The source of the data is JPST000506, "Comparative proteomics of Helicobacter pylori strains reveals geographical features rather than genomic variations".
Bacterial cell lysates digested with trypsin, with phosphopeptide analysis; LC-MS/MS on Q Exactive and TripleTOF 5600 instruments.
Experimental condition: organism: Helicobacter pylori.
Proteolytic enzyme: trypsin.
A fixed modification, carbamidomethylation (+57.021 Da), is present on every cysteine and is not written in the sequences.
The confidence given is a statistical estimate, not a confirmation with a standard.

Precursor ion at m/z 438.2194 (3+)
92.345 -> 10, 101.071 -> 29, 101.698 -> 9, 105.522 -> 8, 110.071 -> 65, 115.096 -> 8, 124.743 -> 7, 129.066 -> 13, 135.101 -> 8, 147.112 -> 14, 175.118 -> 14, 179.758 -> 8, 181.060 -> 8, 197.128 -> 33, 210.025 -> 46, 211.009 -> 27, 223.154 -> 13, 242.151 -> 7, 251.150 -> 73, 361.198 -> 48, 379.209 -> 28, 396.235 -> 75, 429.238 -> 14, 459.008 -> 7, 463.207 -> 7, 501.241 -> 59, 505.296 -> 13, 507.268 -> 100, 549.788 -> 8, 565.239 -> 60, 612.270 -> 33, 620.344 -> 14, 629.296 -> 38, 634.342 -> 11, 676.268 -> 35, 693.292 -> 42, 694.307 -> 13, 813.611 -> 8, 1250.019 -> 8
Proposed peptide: HLQQLQNM(ox)ER (99%)
Elemental formula: C53H89N19O18S
Theoretical neutral mass: 1311.6354 Da
Explained intensity: 61%
Cleavages seen: 6 of 9
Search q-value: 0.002
Residues the ladder does not order: H1-L2, N7-E9
Peak labels:
Q immonium: 101.071
H immonium: 110.071
y1: 175.118
a2: 223.154
int. LQ: 242.151
b2: 251.150
b3-H2O: 361.198
b3: 379.209
y4-CH4SO: 501.241
b4: 507.268
y4: 565.239
b5: 620.344
y5-CH4SO: 629.296
y5-NH3: 676.268
y5: 693.292